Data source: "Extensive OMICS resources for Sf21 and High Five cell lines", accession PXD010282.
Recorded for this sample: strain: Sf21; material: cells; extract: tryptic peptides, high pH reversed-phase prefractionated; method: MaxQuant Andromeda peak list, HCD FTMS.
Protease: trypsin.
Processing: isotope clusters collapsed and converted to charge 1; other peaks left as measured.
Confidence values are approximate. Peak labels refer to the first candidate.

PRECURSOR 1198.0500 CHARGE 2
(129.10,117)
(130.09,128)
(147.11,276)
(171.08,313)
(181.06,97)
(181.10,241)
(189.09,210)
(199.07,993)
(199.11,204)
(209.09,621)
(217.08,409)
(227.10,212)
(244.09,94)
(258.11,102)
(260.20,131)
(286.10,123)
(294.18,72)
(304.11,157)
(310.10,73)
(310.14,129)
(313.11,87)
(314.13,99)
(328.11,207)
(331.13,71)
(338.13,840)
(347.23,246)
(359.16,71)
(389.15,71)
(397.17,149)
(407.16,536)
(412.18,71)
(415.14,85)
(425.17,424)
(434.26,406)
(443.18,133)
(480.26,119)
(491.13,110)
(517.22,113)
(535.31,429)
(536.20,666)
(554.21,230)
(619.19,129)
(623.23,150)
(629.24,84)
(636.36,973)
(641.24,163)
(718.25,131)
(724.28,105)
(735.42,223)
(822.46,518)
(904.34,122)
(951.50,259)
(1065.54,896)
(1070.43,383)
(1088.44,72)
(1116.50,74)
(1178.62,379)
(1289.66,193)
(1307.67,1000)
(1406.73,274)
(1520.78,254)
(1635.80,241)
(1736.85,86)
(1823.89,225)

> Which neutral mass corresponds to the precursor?
The neutral mass is 2394.085 Da, from (m/z − 1.00728) × 2.

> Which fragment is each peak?
ion	m/z
y12	1307.67
internal ES-H2O	199.07
y6	636.36
y10	1065.54
b3-H2O	338.13
b2-H2O	209.09
y8	822.46
y5	535.31
b4-H2O	425.17
internal ES	217.08
y4	434.26
b10-H2O	1070.43
y11	1178.62
internal ST-H2O	171.08
y1	147.11
y13	1406.73
y9	951.50
y14	1520.78
y3	347.23
y15	1635.80
b5-H2O	554.21
y17	1823.89
y7	735.42
b2	227.10
internal ST	189.09
a2	199.11
y12-H2O	1289.66
b6-H2O	641.24
internal SES	304.11
b4	443.18
y2	260.20
y1-NH3	130.09
internal SES-H2O	286.10
y1-H2O	129.10
internal PES	314.13
internal NE	244.09
internal TDN-H2O	313.11
y16	1736.85
b10	1088.44
internal TDN	331.13

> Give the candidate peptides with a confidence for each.
EPESESTDNVEINESVTTSSIK (confident, 99%)

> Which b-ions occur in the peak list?
b2, b4 and b10.

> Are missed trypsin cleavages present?
No, none.

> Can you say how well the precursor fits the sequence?
Referenced to the computed m/z of 1198.0534, the error is -2.8 ppm.